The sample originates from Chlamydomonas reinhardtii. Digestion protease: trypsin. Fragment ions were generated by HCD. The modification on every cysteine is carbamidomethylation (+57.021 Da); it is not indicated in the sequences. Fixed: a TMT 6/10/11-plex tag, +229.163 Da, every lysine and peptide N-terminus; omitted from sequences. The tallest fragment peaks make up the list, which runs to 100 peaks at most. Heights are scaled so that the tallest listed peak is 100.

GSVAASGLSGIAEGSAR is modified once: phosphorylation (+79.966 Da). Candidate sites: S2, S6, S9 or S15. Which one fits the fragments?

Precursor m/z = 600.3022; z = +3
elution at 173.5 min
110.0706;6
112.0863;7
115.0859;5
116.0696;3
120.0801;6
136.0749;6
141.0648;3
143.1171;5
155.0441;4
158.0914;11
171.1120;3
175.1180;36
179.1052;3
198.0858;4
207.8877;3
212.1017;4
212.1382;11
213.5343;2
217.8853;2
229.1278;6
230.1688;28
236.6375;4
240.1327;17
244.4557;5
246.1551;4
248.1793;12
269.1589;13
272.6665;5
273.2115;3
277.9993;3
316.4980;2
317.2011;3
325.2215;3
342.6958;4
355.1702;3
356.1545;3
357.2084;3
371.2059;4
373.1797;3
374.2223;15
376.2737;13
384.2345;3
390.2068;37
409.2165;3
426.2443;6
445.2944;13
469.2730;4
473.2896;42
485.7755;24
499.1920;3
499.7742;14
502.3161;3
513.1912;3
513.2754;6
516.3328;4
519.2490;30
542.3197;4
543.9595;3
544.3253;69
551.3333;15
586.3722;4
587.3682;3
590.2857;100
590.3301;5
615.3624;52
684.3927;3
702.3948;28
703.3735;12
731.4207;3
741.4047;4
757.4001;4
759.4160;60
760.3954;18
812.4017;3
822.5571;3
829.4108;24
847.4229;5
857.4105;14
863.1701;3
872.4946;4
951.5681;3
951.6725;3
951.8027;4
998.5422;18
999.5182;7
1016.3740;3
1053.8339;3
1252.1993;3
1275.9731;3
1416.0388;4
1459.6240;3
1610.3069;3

The position is S9, as in GSVAASGLS[+79.9663]GIAEGSAR. S9 fits b6 at 702.3948, b7 at 759.4160 and b8 at 872.4946; the alternative, S6, fails to. When tested against y4 at 390.2068, y5 at 519.2490 and y6 at 590.2857, the placement at S9 holds and the placement at S15 does not. What is seen for b4 at 544.3253, b5 at 615.3624 and b7 at 759.4160 fits S9 and does not fit S2.

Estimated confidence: firm
Fragment matches: 590.29 = y6; 544.33 = b4; 759.42 = b7; 615.36 = b5; 473.29 = b3; 390.21 = y4; 175.12 = y1; 519.25 = y5; 230.17 = tag ion; 702.39 = b6; 829.41 = y9-H3PO4; 760.40 = y8; 998.54 = b10-H3PO4; 374.22 = b2; 445.29 = a3; 703.37 = y7; 158.09 = y1-NH3; 999.52 = y11-H3PO4; 112.09 = immonium R-NH3; 229.13 = y2-NH3; 143.12 = internal-VA-CO; 741.40 = b7-H2O; 516.33 = a4; 246.16 = y2; 872.49 = b8; 587.37 = a5; 373.18 = y4-NH3; 731.42 = a7; 171.11 = internal-VA